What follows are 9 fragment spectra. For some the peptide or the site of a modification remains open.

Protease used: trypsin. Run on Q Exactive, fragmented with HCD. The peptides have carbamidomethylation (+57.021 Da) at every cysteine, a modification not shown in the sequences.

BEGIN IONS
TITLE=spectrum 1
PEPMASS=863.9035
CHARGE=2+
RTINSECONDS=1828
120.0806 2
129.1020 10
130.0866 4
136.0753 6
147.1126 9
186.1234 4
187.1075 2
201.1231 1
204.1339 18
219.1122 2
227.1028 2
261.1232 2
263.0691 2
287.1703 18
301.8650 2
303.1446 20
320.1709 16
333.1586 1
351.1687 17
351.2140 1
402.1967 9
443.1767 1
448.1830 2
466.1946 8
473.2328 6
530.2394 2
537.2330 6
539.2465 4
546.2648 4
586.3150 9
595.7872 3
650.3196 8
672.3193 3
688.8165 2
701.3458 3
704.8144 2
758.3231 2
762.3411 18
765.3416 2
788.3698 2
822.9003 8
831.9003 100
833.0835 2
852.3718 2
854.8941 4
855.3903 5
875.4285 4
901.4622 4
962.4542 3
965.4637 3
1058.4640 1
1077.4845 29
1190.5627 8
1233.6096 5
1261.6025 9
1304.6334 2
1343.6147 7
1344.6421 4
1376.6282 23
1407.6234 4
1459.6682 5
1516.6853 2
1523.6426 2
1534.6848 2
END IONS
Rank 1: no reliable match
Precursor neutral mass: 1725.792 Da

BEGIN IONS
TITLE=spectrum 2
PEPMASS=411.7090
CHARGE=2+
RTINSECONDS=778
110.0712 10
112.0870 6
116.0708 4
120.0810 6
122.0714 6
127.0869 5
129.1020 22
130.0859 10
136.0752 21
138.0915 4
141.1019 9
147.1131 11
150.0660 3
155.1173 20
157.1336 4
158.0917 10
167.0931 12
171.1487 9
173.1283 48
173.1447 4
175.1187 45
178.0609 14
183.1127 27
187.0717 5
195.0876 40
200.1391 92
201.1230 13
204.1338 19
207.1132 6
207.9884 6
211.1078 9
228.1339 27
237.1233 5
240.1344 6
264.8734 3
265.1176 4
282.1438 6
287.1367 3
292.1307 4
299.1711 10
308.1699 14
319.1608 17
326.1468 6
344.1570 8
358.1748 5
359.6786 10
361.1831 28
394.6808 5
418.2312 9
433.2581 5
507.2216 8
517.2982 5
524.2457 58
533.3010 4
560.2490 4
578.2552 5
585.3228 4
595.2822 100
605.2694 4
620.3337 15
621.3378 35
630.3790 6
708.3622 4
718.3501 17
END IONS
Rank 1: NLAYGER
Confidence: almost certain, 99%
Mods: none
Calculated mass: 821.4032 Da
Precursor error: +0.3 ppm
Precursor neutral mass: 821.403 Da
Labelled peaks: {"175.1187": "y1+", "361.1831": "y3+", "524.2457": "y4+", "595.2822": "y5+", "708.3622": "y6+", "228.1339": "b2+", "299.1711": "b3+", "158.0917": "y1-NH3+", "287.1367": "y2-NH3+", "344.1570": "y3-NH3+", "507.2216": "y4-NH3+", "578.2552": "y5-NH3+", "211.1078": "b2-NH3+", "282.1438": "b3-NH3+", "200.1391": "a2+", "187.0717": "int. GE", "292.1307": "int. AYG", "112.0870": "imm. R-NH3", "136.0752": "imm. Y"}

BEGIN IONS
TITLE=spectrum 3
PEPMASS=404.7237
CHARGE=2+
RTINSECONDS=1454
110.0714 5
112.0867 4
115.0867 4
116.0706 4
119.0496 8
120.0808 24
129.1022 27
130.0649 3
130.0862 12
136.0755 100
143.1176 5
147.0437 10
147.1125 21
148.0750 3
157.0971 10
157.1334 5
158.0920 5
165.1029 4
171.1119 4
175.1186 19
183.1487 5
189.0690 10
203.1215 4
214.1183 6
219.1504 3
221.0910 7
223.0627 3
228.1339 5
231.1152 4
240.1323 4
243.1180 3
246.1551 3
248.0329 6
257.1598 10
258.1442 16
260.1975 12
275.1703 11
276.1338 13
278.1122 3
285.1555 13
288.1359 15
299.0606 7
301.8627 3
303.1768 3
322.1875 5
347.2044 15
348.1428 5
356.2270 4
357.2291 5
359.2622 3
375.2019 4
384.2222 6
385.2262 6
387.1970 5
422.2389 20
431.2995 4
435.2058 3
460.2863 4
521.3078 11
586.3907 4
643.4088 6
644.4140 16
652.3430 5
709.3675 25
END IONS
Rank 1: VGMVFQK
Confidence: almost certain, 99%
Mods: none
Calculated mass: 807.4313 Da
Precursor error: +1.9 ppm
Precursor neutral mass: 807.433 Da
Labelled peaks: {"147.1125": "y1+", "275.1703": "y2+", "422.2389": "y3+", "521.3078": "y4+", "652.3430": "y5+", "709.3675": "y6+", "157.0971": "b2+", "288.1359": "b3+", "130.0862": "y1-NH3+", "257.1598": "y2-H2O+", "258.1442": "y2-NH3+", "129.1022": "a2+", "375.2019": "int. VFQ", "435.2058": "int. GMVF", "120.0808": "imm. F"}

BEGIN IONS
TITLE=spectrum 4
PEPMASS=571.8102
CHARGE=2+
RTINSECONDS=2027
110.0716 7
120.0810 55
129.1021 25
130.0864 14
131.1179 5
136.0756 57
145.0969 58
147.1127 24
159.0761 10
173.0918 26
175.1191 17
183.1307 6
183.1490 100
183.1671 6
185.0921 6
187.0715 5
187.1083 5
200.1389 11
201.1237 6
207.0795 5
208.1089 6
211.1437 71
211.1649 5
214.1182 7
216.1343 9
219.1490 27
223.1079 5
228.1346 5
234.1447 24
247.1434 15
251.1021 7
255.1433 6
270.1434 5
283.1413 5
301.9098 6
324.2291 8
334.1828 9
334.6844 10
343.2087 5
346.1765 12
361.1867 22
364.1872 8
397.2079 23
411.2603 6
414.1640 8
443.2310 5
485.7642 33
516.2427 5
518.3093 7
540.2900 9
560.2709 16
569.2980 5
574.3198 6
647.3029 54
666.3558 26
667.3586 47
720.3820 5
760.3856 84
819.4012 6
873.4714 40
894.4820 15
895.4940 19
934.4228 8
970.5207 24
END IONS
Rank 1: TAPLISYYSK
Confidence: almost certain, 99%
Mods: none
Calculated mass: 1141.6019 Da
Precursor error: +3.4 ppm
Precursor neutral mass: 1141.606 Da
Labelled peaks: {"147.1127": "y1+", "234.1447": "y2+", "397.2079": "y3+", "560.2709": "y4+", "647.3029": "y5+", "760.3856": "y6+", "873.4714": "y7+", "970.5207": "y8+", "485.7642": "y8++", "173.0918": "b2+", "270.1434": "b3+", "129.1021": "y1-H2O+", "130.0864": "y1-NH3+", "216.1343": "y2-H2O+", "145.0969": "a2+", "183.1490": "int. PL-CO", "201.1237": "int. IS", "211.1437": "int. PL", "223.1079": "int. SY-CO", "251.1021": "int. SY", "324.2291": "int. PLI", "346.1765": "int. ISY-H2O", "364.1872": "int. ISY", "411.2603": "int. PLIS", "414.1640": "int. SYY", "574.3198": "int. PLISY", "136.0756": "imm. Y"}

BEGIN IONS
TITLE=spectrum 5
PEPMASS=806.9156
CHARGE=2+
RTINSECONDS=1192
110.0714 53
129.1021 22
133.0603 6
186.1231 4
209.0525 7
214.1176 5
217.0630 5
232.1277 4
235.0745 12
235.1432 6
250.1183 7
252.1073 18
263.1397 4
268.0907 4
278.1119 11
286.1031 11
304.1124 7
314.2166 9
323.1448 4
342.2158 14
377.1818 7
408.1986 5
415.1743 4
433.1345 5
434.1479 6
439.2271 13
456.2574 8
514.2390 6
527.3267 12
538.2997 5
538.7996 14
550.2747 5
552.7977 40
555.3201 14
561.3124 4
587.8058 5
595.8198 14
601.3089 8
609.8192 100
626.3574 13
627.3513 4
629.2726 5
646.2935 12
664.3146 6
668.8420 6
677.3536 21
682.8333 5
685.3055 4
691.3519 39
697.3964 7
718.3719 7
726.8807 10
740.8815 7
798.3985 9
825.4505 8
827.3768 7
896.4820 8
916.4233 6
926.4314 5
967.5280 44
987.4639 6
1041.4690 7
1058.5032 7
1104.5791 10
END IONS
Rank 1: KGGVNVAAGAAAHNYVN
Confidence: almost certain, 99%
Mods: none
Calculated mass: 1611.8118 Da
Precursor error: +3.0 ppm
Precursor neutral mass: 1611.817 Da
Labelled peaks: {"133.0603": "y1+", "232.1277": "y2+", "646.2935": "y5+", "916.4233": "y9+", "987.4639": "y10+", "1058.5032": "y11+", "186.1231": "b2+", "342.2158": "b4+", "456.2574": "b5+", "555.3201": "b6+", "626.3574": "b7+", "697.3964": "b8+", "825.4505": "b10+", "896.4820": "b11+", "967.5280": "b12+", "1104.5791": "b13+", "552.7977": "b13++", "609.8192": "b14++", "691.3519": "b15++", "740.8815": "b16++", "214.1176": "y2-H2O+", "377.1818": "y3-H2O+", "629.2726": "y5-NH3+", "1041.4690": "y11-NH3+", "439.2271": "b5-NH3+", "538.2997": "b6-NH3+", "601.3089": "b14-NH3++", "682.8333": "b15-NH3++", "314.2166": "a4+", "527.3267": "a6+", "798.3985": "precursor-NH3++", "235.1432": "int. YV-CO", "250.1183": "int. NY-CO", "252.1073": "int. HN", "263.1397": "int. YV", "278.1119": "int. NY", "323.1448": "int. AHN", "415.1743": "int. HNY", "514.2390": "int. HNYV", "110.0714": "imm. H"}

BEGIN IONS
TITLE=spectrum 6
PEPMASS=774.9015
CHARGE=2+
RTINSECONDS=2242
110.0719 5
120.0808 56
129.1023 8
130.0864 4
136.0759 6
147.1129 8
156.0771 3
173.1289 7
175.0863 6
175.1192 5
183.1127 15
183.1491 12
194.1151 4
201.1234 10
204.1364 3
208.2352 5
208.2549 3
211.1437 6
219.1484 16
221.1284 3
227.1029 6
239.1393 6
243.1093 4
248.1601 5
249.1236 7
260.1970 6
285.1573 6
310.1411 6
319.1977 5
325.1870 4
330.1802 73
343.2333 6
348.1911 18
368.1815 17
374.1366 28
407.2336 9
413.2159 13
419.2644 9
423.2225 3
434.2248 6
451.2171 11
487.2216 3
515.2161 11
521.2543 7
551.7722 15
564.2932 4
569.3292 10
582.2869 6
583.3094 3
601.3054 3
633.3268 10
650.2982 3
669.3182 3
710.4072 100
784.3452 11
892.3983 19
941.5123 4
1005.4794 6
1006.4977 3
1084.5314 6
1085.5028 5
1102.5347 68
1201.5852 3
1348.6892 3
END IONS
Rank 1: VTFVPINQESN(deam)ATK
Confidence: almost certain, 99%
Mods: deamidation on N11
Calculated mass: 1547.7831 Da
Precursor error: +3.4 ppm
Precursor neutral mass: 1547.788 Da
Labelled peaks: {"147.1129": "y1+", "248.1601": "y2+", "319.1977": "y3+", "434.2248": "y4+", "521.2543": "y5+", "650.2982": "y6+", "892.3983": "y8+", "1005.4794": "y9+", "1102.5347": "y10+", "551.7722": "y10++", "601.3054": "y11++", "201.1234": "b2+", "348.1911": "b3+", "129.1023": "y1-H2O+", "130.0864": "y1-NH3+", "1084.5314": "y10-H2O+", "1085.5028": "y10-NH3+", "183.1127": "b2-H2O+", "330.1802": "b3-H2O+", "173.1289": "a2+", "183.1491": "int. PI-CO", "211.1437": "int. PI", "221.1284": "int. TF-CO", "243.1093": "int. NQ", "249.1236": "int. TF", "325.1870": "int. PIN", "582.2869": "int. PINQE", "669.3182": "int. PINQES", "120.0808": "imm. F"}

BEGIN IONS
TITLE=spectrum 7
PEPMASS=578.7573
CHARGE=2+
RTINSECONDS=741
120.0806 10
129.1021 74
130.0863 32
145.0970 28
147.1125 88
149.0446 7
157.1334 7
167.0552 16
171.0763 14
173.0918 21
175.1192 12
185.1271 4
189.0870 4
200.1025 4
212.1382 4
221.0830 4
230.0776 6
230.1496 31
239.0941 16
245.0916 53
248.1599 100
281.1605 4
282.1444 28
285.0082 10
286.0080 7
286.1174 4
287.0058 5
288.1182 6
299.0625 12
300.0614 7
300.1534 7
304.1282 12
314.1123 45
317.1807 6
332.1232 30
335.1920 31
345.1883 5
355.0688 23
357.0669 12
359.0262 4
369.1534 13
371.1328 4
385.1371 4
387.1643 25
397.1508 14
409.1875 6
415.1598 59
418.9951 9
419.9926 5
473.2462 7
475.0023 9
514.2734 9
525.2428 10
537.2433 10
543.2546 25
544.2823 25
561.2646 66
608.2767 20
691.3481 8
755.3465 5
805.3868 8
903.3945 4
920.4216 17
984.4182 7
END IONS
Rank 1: TADNFAQSM(ox)R
Confidence: highly likely, 90%
Mods: oxidation on M9
Calculated mass: 1155.4979 Da
Precursor error: +1.9 ppm
Precursor neutral mass: 1155.500 Da
Labelled peaks: {"175.1192": "y1+", "409.1875": "y3+", "537.2433": "y4+", "608.2767": "y5+", "755.3465": "y6+", "984.4182": "y8+", "173.0918": "b2+", "288.1182": "b3+", "345.1883": "y3-CH4SO+", "473.2462": "y4-CH4SO+", "544.2823": "y5-CH4SO+", "691.3481": "y6-CH4SO+", "920.4216": "y8-CH4SO+", "385.1371": "b4-NH3+", "145.0970": "a2+", "120.0806": "imm. F"}

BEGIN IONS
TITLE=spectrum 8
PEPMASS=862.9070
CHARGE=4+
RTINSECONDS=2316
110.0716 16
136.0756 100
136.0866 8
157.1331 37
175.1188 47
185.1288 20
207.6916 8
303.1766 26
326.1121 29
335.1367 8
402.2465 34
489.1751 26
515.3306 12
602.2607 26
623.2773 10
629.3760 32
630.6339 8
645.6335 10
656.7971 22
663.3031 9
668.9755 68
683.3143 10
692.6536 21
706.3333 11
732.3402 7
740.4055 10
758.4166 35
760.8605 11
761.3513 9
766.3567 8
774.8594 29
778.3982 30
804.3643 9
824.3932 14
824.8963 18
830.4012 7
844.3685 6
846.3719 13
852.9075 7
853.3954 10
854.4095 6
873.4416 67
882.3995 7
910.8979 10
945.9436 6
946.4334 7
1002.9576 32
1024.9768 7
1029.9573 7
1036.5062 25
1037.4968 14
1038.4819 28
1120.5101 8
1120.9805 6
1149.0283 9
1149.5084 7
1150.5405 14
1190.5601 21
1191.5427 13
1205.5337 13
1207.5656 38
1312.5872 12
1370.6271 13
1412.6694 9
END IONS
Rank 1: ALEGHDVGDRFDVHVGANDAYGNYDENLVQR picked at isotope +3
Confidence: almost certain, 99%
Mods: none
Calculated mass: 3444.5719 Da
Precursor neutral mass: 3447.599 Da (M+3 peak)
Labelled peaks: {"175.1188": "y1+", "303.1766": "y2+", "402.2465": "y3+", "515.3306": "y4+", "629.3760": "y5+", "758.4166": "y6+", "873.4416": "y7+", "1036.5062": "y8+", "1150.5405": "y9+", "1207.5656": "y10+", "1370.6271": "y11+", "185.1288": "b2+", "623.2773": "b6+", "1312.5872": "b12+", "656.7971": "b12++", "706.3333": "b13++", "774.8594": "b14++", "824.3932": "b15++", "852.9075": "b16++", "630.6339": "b18+++", "1002.9576": "b19++", "668.9755": "b19+++", "1038.4819": "b20++", "692.6536": "b20+++", "1205.5337": "b23++", "740.4055": "y6-H2O+", "761.3513": "b8-H2O+", "766.3567": "b14-NH3++", "1029.9573": "b20-NH3++", "157.1331": "a2+", "335.1367": "int. YGN", "110.0716": "imm. H", "136.0756": "imm. Y", "824.8963": "b15++ isotope"}

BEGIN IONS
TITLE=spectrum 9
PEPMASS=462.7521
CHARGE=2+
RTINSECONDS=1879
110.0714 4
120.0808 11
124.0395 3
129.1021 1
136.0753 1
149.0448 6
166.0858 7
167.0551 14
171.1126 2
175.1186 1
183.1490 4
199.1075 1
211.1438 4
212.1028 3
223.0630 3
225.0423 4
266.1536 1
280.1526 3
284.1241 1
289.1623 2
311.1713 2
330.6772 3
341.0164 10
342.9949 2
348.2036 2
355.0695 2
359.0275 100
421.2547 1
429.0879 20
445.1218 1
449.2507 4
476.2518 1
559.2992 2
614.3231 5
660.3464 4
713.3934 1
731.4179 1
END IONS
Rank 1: TPIHPNVF
Confidence: about even, 60%
Precursor neutral mass: 923.490 Da
Labelled peaks: {"166.0858": "y1+", "476.2518": "y4+", "199.1075": "b2+", "449.2507": "b4+", "660.3464": "b6+", "330.6772": "b6++", "171.1126": "a2+", "421.2547": "a4+", "110.0714": "imm. H", "120.0808": "imm. F"}